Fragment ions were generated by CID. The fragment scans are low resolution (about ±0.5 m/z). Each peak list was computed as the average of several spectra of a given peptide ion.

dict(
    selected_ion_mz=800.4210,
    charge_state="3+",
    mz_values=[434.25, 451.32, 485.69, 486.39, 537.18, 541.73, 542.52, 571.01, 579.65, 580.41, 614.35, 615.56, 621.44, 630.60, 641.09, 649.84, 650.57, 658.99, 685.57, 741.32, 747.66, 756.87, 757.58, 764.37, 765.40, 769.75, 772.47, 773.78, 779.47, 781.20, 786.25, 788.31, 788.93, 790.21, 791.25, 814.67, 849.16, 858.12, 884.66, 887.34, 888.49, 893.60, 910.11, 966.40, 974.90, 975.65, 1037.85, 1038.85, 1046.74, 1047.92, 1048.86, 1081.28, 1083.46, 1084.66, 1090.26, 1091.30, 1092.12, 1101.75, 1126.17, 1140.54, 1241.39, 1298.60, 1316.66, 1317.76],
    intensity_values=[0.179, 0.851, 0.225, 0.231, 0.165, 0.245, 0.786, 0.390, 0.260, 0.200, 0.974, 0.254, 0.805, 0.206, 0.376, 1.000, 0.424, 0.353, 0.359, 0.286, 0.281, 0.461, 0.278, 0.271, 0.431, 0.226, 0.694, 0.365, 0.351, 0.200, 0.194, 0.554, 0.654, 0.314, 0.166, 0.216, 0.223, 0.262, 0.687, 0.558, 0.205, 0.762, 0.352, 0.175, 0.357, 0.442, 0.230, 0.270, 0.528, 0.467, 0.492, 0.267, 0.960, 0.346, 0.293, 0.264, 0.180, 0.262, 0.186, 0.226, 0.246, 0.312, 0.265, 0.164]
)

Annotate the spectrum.
451.32: y(1) | 614.35: y(2) | 685.57: y(3) | 772.47: y(4) | 887.34: y(5) | 1083.46: y(7) | 1140.54: y(8) | 571.01: y(8)^2+ | 621.44: y(9)^2+ | 1298.60: y(10) | 649.84: y(10)^2+ | 434.25: b(1) | 741.32: b(4) | 579.65: b(8)^2+ | 630.60: b(9)^2+ | 1316.66: b(10) | 658.99: b(10)^2+ | 756.87: b(12)^2+ | 814.67: b(13)^2+ | 858.12: b(14)^2+ | 893.60: b(15)^2+ | 974.90: b(16)^2+ | 849.16: b(14)-H2O^2+ | 888.49: y(5) 13C | 1317.76: b(10) 13C

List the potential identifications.
- (+304.21)-EHVAC(+57.02)SIGTGPVDSAYK(+304.21): almost certain, 99%

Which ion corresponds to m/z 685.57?
Ion y(3) is the peak at m/z 685.57: the last 3 residues (AYK), charge 1+.

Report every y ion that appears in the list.
y1, y2, y3, y4, y5, y7, y8, y9 and y10.

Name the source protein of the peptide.
2-isopropylmalate synthase 1, chloroplastic (IPMS1, Q9LPR4), residues 516 to 532.

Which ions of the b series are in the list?
b1, b4, b8, b9, b10, b12, b13, b14, b15 and b16.